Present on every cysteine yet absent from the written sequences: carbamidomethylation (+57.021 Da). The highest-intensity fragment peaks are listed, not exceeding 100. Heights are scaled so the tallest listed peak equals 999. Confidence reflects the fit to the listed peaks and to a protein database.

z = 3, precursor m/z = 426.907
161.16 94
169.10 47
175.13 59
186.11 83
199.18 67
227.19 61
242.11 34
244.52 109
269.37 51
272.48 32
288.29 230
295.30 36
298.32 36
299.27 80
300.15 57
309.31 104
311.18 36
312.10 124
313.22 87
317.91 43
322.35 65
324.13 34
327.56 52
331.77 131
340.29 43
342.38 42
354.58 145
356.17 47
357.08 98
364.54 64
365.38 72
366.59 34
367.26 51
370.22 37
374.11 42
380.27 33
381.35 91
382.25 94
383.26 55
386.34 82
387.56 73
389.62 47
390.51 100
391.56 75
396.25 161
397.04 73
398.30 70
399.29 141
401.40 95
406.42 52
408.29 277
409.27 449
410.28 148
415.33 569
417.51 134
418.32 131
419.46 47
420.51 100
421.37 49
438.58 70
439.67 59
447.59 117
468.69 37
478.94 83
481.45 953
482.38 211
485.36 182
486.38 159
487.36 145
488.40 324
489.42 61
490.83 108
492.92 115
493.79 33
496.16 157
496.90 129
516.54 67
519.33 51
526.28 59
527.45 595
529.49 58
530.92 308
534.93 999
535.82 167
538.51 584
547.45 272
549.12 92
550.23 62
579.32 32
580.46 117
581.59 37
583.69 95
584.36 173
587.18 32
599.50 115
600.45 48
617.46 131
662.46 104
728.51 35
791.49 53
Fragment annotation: 175.13: y(1) +R, 288.29: y(2) +L, 401.40: y(3) +I, 488.40: y(4) +S, 617.46: y(5) +E, 309.31: y(5)^2, 447.59: y(7)^2 +YL, 490.83: y(8)^2 +S, 547.45: y(9)^2 +L, 186.11: b(2) +GQ, 299.27: b(3) +L, 386.34: b(4) +S, 662.46: b(6) +YL, 331.77: b(6)^2, 791.49: b(7) +E, 396.25: b(7)^2, 538.51: y(9)-H2O^2, 489.42: y(4) isotope
Call: GQLSYLESILR, 0.99
PTMs: none
Molecular formula: C57H95N15O18
Intensity explained: 22%
Backbone bonds with an ion: 8 of 10
Neutral mass: 1277.699 Da
Order not shown by the fragments: G1-Q2, Y5-L6

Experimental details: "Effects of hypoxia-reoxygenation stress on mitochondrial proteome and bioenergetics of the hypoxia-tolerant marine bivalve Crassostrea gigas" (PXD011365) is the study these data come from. The sample was sourced from Magallana gigas. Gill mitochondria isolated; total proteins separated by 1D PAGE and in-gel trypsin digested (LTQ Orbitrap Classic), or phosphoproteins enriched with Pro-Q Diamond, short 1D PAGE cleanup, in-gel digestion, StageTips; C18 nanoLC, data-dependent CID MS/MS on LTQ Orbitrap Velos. Experimental condition: material: gill mitochondria; extract: phosphoprotein-enriched mitochondrial proteins. Protease for the digest: trypsin. Fragment m/z values are accurate only to about 0.5.